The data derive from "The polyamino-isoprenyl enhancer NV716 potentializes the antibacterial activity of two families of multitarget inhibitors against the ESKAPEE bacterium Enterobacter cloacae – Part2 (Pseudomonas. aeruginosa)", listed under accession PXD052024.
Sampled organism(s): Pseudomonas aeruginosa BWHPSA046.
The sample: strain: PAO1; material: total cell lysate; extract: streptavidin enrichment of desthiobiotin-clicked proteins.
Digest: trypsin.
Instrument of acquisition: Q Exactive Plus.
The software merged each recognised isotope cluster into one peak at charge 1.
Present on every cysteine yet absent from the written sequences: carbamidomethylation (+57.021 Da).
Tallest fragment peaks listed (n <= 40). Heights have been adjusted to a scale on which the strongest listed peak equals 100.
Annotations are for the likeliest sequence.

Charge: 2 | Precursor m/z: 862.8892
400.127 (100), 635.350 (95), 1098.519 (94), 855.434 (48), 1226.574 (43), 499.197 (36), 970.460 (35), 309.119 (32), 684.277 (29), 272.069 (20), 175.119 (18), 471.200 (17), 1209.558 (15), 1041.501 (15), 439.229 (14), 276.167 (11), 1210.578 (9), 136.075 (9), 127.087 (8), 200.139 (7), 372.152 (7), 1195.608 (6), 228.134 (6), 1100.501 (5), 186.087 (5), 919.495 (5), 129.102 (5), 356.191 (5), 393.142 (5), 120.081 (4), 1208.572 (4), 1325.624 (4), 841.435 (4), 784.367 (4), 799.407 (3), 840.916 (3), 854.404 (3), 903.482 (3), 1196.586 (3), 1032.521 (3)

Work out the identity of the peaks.
ion	m/z
imm(Y)	136.075
y1	175.119
internal QG	186.087
internal QV-CO	200.139
internal QV	228.134
b2	272.069
y2	276.167
internal QVQ	356.191
internal QGAD	372.152
b3	400.127
y3	439.229
a4	471.200
b4	499.197
y5	635.350
b6	684.277
y7	855.434
y8	970.460
y9	1041.501
y10	1098.519
y11-H2O	1208.572
y11-NH3	1209.558
y11	1226.574

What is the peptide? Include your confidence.
(pyro)-QCQVQGADGYPVYTR
P(correct): 0.99